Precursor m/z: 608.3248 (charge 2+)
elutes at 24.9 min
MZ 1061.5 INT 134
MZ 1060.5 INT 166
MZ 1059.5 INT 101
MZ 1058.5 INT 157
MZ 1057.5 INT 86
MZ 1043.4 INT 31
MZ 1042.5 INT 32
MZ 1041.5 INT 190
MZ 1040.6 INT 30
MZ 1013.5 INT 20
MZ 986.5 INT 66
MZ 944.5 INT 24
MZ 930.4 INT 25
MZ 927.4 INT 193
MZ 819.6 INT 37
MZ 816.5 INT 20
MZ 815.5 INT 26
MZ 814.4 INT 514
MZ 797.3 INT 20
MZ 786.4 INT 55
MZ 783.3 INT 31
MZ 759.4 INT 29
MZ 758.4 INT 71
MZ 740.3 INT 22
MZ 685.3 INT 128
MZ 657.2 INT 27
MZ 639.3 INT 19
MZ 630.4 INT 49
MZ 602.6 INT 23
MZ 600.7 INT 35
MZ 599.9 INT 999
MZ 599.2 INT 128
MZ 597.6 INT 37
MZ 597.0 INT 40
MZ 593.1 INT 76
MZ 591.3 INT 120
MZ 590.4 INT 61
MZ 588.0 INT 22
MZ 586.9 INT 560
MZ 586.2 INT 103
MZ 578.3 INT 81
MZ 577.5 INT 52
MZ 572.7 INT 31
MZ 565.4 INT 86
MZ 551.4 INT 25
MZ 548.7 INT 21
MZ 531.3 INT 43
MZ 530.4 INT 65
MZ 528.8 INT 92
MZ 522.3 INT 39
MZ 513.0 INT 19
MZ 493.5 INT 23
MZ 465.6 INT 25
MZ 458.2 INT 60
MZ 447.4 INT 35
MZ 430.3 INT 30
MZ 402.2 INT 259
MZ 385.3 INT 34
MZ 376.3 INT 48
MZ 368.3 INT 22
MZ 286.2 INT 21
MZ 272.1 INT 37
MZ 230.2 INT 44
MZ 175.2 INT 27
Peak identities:
b4: 814.4
y3: 402.2
b5: 927.4
b6: 1041.5
prec-H2O++: 599.2
b3: 685.3
b2: 586.2
y6: 758.4
b1: 458.2
a4: 786.4
y5: 630.4
y2-NH3: 272.1
y3-NH3: 385.3
b6 isotope: 1042.5
a1: 430.3
y6 isotope: 759.4
a3: 657.2
y1: 175.2
b4 isotope: 815.5
b4-NH3: 797.3
a6: 1013.5
Proposed peptide: [+229.1629]-C[+125.0477]QVELNR (0.99)
Modified residues: a TMT 6/10/11-plex tag on the N-terminus and N-ethylmaleimide on C1; Molecular formula: C48[13C]4H87N14[15N]O16S; Calculated mass: 1214.6280 Da; Cleavages seen: 6 of 6; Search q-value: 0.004; Protein match: Large ribosomal subunit protein bL20m (Mrpl20, Q9CQL4); Residues: 93-99; Neutral mass: 1214.635 Da; Order not shown by the fragments: none

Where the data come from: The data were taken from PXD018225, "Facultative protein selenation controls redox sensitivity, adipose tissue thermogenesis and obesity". Source organism: Mus musculus. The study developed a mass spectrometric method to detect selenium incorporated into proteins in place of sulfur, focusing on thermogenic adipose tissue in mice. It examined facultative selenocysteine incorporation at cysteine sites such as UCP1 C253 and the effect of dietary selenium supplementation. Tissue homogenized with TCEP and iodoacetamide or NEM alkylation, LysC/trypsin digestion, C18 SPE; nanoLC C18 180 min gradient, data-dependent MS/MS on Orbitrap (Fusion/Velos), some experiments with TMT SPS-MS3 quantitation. Digestion of the proteins employed trypsin. MS/MS on LTQ Orbitrap Velos, fragmentation by CID. Fragment masses are of low resolution, good to about 0.5 m/z.